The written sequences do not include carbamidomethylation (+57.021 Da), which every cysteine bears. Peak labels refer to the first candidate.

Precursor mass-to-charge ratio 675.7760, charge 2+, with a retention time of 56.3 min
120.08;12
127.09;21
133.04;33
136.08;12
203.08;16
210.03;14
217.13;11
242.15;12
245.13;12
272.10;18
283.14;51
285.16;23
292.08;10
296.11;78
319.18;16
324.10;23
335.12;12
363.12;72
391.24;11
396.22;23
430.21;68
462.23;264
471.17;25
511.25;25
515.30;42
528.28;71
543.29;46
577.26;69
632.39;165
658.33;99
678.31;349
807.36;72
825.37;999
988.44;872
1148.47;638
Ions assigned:
462.23 → y4
577.26 → y5 +N[Deamidated]
678.31 → y6 +T
825.37 → y7 +F
988.44 → y8 +Y
1148.47 → y9 +C
203.08 → b2 +AM
363.12 → b3 +C
807.36 → y7-H2O
335.12 → a3
292.08 → int. MC
296.11 → int. CY-CO
324.10 → int. CY
471.17 → int. CYF
120.08 → imm(F)
133.04 → imm(C(cam))
136.08 → imm(Y)
Best candidate: AMCYFTN[Deamidated]GTER (very strong)
Theoretical neutral mass: 1349.5380 Da
Intensity explained: 83%
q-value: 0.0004
From protein: HLA class II histocompatibility antigen, DQ beta 1 chain (HLA-DQB1, P01920)
Organism: Homo sapiens
Precursor neutral mass: 1349.537 Da
Order not fixed by the main ion series: A1-M2, G8-R11

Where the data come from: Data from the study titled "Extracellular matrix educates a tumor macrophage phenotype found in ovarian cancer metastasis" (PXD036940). The sample was obtained from Homo sapiens. Recorded for this sample: clinical group: ovarian cancer metastasis; extract: ECM enrichment, urea solubilization, trypsin digest. Protease used: trypsin. Measurements were performed with Q Exactive as the instrument.